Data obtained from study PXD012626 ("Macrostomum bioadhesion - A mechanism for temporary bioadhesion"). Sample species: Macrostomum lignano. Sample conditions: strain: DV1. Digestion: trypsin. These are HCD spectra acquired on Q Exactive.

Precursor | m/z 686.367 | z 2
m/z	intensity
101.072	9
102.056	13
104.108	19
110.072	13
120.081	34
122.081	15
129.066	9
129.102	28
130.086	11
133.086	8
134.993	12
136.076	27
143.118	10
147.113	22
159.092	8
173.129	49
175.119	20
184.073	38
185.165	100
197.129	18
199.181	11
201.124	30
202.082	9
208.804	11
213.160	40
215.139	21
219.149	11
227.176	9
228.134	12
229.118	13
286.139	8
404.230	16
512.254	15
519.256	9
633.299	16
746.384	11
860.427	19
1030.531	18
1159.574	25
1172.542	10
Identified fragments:
* 185.165 = a_2
* 213.160 = b_2
* 201.124 = y_2-NH3
* 129.102 = y_1-H2O
* 1159.574 = y_10
* 147.113 = y_1
* 860.427 = y_7
* 1030.531 = y_9
* 404.230 = y_3
* 633.299 = y_5
* 102.056 = imm(E)
* 229.118 = internal-VE
* 228.134 = internal-LN
* 130.086 = y_1-NH3
* 746.384 = y_6
* 519.256 = y_4
* 159.092 = imm(W)
* 286.139 = internal-VEG
Suggested sequence: IVEGLNLNDWAK (0.99)
Mods: none; Theoretical neutral mass: 1370.7194 Da; Intensity explained: 52%; Order taken from the database: I1-V2, G4-L5, W10-A11